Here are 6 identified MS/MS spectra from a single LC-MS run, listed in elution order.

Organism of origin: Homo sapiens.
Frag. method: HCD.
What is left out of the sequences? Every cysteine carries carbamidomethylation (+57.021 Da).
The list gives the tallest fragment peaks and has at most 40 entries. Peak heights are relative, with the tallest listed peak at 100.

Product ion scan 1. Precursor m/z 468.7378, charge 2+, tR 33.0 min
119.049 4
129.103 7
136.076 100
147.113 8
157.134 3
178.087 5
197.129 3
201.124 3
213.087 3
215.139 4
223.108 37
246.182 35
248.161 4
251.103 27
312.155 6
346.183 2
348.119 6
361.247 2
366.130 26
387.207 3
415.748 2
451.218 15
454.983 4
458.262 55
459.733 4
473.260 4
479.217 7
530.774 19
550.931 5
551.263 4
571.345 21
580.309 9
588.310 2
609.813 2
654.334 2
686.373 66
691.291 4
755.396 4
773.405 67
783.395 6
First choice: YSDIPDVK, very strong
Calculated mass: 935.4600 Da
Precursor mass error: +1.1 ppm
Marked peaks:
119.049 4 ?
129.103 7 y1-H2O
136.076 100 imm(Y)
147.113 8 y1
157.134 3 ?
178.087 5 ?
197.129 3 ?
201.124 3 ?
213.087 3 internal-PD
215.139 4 ?
223.108 37 a2
246.182 35 y2
248.161 4 ?
251.103 27 b2
312.155 6 internal-PDV
346.183 2 ?
348.119 6 b3-H2O
361.247 2 ?
366.130 26 b3
387.207 3 y7++
415.748 2 ?
451.218 15 a4
454.983 4 ?
458.262 55 y4
459.733 4 precursor-H2O++
473.260 4 ?
479.217 7 b4
530.774 19 ?
550.931 5 ?
551.263 4 ?
571.345 21 y5
580.309 9 ?
588.310 2 ?
609.813 2 ?
654.334 2 ?
686.373 66 y6
691.291 4 b6
755.396 4 y7-H2O
773.405 67 y7
783.395 6 ?

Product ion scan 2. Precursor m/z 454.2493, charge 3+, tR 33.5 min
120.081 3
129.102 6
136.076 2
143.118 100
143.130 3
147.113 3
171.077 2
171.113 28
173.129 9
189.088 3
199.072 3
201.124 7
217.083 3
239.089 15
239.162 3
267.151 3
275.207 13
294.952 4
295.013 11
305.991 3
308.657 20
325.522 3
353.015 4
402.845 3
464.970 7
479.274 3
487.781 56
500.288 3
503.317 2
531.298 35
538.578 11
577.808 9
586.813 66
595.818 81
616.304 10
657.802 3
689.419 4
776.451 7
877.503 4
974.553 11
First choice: GIESPTSSVLDKK, very strong
Calculated mass: 1359.7246 Da
Precursor mass error: +1.1 ppm
Marked peaks:
120.081 3 ?
129.102 6 y1-H2O
136.076 2 ?
143.118 100 a2
143.130 3 ?
147.113 3 y1
171.077 2 internal-TS-H2O
171.113 28 b2
173.129 9 ?
189.088 3 internal-TS
199.072 3 internal-ES-H2O
201.124 7 ?
217.083 3 internal-ES
239.089 15 ?
239.162 3 ?
267.151 3 ?
275.207 13 y2
294.952 4 ?
295.013 11 ?
305.991 3 ?
308.657 20 ?
325.522 3 ?
353.015 4 ?
402.845 3 ?
464.970 7 ?
479.274 3 y9-NH3++
487.781 56 y9++
500.288 3 ?
503.317 2 y4
531.298 35 y10++
538.578 11 ?
577.808 9 ?
586.813 66 y11-H2O++
595.818 81 y11++
616.304 10 ?
657.802 3 ?
689.419 4 y6
776.451 7 y7
877.503 4 y8
974.553 11 y9

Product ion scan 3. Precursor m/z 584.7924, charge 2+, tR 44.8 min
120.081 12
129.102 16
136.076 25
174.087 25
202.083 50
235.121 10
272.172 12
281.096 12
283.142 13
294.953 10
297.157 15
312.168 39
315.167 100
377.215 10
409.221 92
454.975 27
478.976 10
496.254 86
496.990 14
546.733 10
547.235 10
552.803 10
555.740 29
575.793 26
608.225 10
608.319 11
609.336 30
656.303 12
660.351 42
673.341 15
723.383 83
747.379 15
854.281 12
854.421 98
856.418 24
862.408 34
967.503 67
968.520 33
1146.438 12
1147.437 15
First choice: NSLMNLSPHVG, very strong
Calculated mass: 1167.5706 Da
Precursor mass error: -0.3 ppm
Marked peaks:
120.081 12 ?
129.102 16 ?
136.076 25 ?
174.087 25 a2
202.083 50 b2
235.121 10 internal-PH
272.172 12 ?
281.096 12 ?
283.142 13 ?
294.953 10 ?
297.157 15 b3-H2O
312.168 39 y3
315.167 100 b3
377.215 10 ?
409.221 92 y4
454.975 27 ?
478.976 10 ?
496.254 86 y5
496.990 14 ?
546.733 10 ?
547.235 10 ?
552.803 10 ?
555.740 29 ?
575.793 26 precursor-H2O++
608.225 10 ?
608.319 11 ?
609.336 30 y6
656.303 12 b6-NH3
660.351 42 ?
673.341 15 b6
723.383 83 y7
747.379 15 ?
854.281 12 ?
854.421 98 y8
856.418 24 ?
862.408 34 ?
967.503 67 y9
968.520 33 ?
1146.438 12 ?
1147.437 15 ?

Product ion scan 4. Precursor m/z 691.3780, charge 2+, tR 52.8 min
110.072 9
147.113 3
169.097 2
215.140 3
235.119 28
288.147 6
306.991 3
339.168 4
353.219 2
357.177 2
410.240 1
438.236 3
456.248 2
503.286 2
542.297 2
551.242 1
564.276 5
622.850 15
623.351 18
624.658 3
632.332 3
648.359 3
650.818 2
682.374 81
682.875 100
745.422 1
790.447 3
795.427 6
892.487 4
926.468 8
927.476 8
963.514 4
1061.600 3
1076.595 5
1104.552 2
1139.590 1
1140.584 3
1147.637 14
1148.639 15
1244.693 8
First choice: HPALAFLEENLK, very strong
Calculated mass: 1380.7402 Da
Precursor mass error: +0.9 ppm
Marked peaks:
110.072 9 imm(H)
147.113 3 y1
169.097 2 internal-PA
215.140 3 ?
235.119 28 b2
288.147 6 b3-H2O
306.991 3 ?
339.168 4 internal-ENL-H2O
353.219 2 internal-PALA
357.177 2 internal-ENL
410.240 1 ?
438.236 3 y7-NH3++
456.248 2 ?
503.286 2 y4
542.297 2 ?
551.242 1 ?
564.276 5 ?
622.850 15 y11++
623.351 18 y11++ 13C
624.658 3 ?
632.332 3 y5
648.359 3 ?
650.818 2 ?
682.374 81 precursor-H2O++
682.875 100 precursor-NH3++
745.422 1 y6
790.447 3 ?
795.427 6 ?
892.487 4 y7
926.468 8 ?
927.476 8 ?
963.514 4 y8
1061.600 3 ?
1076.595 5 y9
1104.552 2 b10-H2O
1139.590 1 ?
1140.584 3 ?
1147.637 14 y10
1148.639 15 y10 13C
1244.693 8 y11

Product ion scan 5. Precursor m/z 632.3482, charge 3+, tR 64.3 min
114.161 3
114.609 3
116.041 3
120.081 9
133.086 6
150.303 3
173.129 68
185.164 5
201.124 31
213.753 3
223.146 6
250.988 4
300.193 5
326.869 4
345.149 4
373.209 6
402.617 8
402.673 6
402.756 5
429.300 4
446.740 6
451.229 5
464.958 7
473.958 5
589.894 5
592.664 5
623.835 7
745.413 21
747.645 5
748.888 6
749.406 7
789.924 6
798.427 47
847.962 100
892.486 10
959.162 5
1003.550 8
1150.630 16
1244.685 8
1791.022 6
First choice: SLVVDHPALAFLEENLK, strong
Calculated mass: 1894.0200 Da
Precursor mass error: +1.5 ppm
Marked peaks:
114.161 3 ?
114.609 3 ?
116.041 3 ?
120.081 9 imm(F)
133.086 6 ?
150.303 3 ?
173.129 68 a2
185.164 5 ?
201.124 31 b2
213.753 3 ?
223.146 6 ?
250.988 4 ?
300.193 5 b3
326.869 4 ?
345.149 4 ?
373.209 6 y6++
402.617 8 ?
402.673 6 ?
402.756 5 ?
429.300 4 ?
446.740 6 y7++
451.229 5 internal-VVDH
464.958 7 ?
473.958 5 ?
589.894 5 ?
592.664 5 ?
623.835 7 ?
745.413 21 y6
747.645 5 ?
748.888 6 y13++
749.406 7 ?
789.924 6 y14-NH3++
798.427 47 y14++
847.962 100 y15++
892.486 10 y7
959.162 5 ?
1003.550 8 b10
1150.630 16 b11
1244.685 8 y11
1791.022 6 ?

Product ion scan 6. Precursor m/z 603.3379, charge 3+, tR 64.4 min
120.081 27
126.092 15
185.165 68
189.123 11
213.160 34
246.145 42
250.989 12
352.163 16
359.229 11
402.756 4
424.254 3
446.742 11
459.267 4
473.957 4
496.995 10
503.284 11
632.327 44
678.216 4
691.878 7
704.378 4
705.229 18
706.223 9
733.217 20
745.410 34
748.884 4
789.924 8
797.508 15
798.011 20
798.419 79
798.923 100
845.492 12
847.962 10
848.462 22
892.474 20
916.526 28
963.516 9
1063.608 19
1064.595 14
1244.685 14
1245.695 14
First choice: LVVDHPALAFLEENLK, very strong
Calculated mass: 1806.9880 Da
Precursor mass error: +2.1 ppm
Marked peaks:
120.081 27 imm(F)
126.092 15 ?
185.165 68 a2
189.123 11 ?
213.160 34 b2
246.145 42 ?
250.989 12 ?
352.163 16 internal-VDH
359.229 11 ?
402.756 4 ?
424.254 3 ?
446.742 11 y7++
459.267 4 ?
473.957 4 ?
496.995 10 ?
503.284 11 y4
632.327 44 y5
678.216 4 ?
691.878 7 ?
704.378 4 ?
705.229 18 ?
706.223 9 ?
733.217 20 ?
745.410 34 y6
748.884 4 y13++
789.924 8 ?
797.508 15 ?
798.011 20 ?
798.419 79 y14++
798.923 100 y14++ 13C
845.492 12 b8
847.962 10 y15++
848.462 22 ?
892.474 20 y7
916.526 28 b9
963.516 9 y8
1063.608 19 b10
1064.595 14 ?
1244.685 14 y11
1245.695 14 y11 13C